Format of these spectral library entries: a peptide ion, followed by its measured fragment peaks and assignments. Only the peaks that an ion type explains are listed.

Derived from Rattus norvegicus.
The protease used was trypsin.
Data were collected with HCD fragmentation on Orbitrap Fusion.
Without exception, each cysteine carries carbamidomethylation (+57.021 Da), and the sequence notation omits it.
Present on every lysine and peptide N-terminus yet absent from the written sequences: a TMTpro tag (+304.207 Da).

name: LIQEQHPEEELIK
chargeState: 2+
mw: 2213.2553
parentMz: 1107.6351
ions:
  227.1028: 9  # internal PE
  235.1192: 5  # internal HP
  305.2144: 29  # tag ion
  356.1453: 13  # internal PEE
  390.3037: 39  # a1
  418.2986: 100  # b1
  451.3201: 85  # y1
  485.1882: 16  # internal PEEE
  503.3881: 8  # a2
  531.3829: 52  # b2
  564.4044: 30  # y2
  598.2723: 15  # internal PEEEL
  631.4465: 5  # a3
  659.4417: 35  # b3
  677.4886: 16  # y3
  711.3560: 5  # internal PEEELI
  760.4893: 9  # a4
  769.3962: 4  # b10 2+
  788.4845: 42  # b4
  806.5332: 7  # y4
  888.5482: 10  # a5
  916.5432: 54  # b5
  935.5746: 9  # y5
  1025.6071: 23  # a6
  1053.6019: 31  # b6
  1161.6692: 43  # y7
  1280.7156: 7  # y8-H2O
  1537.7827: 7  # b10
  1650.8654: 5  # b11
How sure: near certain, 99%

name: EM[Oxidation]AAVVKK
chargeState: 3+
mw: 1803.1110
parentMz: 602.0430
ions:
  305.2141: 58  # tag ion
  406.2617: 42  # a1
  434.2567: 74  # b1
  451.3195: 100  # y1
  517.2937: 20  # b2-CH4SO
  541.3822: 14  # y4 2+
  580.7109: 59  # p-CH4SO 3+
  588.3313: 29  # b3-CH4SO
  612.4200: 14  # y6 2+
  659.3680: 56  # b4-CH4SO
  723.3659: 16  # b4
  758.4364: 54  # b5-CH4SO
  857.5044: 36  # b6-CH4SO
  883.6216: 23  # y2
  982.6899: 18  # y3
How sure: near certain, 99%

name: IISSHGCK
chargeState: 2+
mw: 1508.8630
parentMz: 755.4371
ions:
  305.2142: 48  # tag ion
  390.3032: 58  # a1
  418.2981: 100  # b1
  451.3198: 29  # y1
  503.3874: 6  # a2
  531.3823: 34  # b2
  611.3505: 20  # y2
  618.4142: 22  # b3
  668.3719: 70  # y3
  677.4514: 5  # a4
  687.4366: 10  # b4-H2O
  705.4463: 15  # b4
  805.4307: 26  # y4
  814.5106: 12  # a5
  842.5056: 14  # b5
  892.4628: 16  # y5
  899.5281: 6  # b6
  979.4943: 20  # y6
  1059.5549: 5  # b7
  1092.5787: 18  # y7
How sure: near certain, 99%

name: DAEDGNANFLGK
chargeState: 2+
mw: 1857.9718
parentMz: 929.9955
ions:
  305.2142: 53  # tag ion
  420.2409: 100  # b1
  451.3192: 68  # y1
  491.2778: 31  # b2
  508.3417: 89  # y2
  620.3210: 36  # b3
  621.4253: 35  # y3
  735.3469: 65  # b4
  768.4918: 36  # y4
  882.5333: 23  # y5
  906.4086: 20  # b6
  953.5703: 16  # y6
  977.4465: 20  # b7
  1091.4883: 38  # b8
How sure: near certain, 99%

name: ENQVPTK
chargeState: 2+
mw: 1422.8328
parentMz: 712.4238
ions:
  243.1087: 4  # internal NQ
  305.2141: 11  # tag ion
  342.1769: 2  # internal NQV
  406.2619: 7  # a1
  434.2567: 24  # b1
  451.3197: 31  # y1
  520.3051: 4  # a2
  548.2999: 17  # b2
  552.3677: 7  # y2
  631.4095: 5  # y3-H2O
  648.3633: 15  # a3
  649.4202: 100  # y3
  676.3583: 76  # b3
  747.4320: 23  # a4
  748.4881: 10  # y4
  758.3991: 3  # b4-NH3
  775.4266: 42  # b4
  990.5889: 2  # y6
How sure: near certain, 99%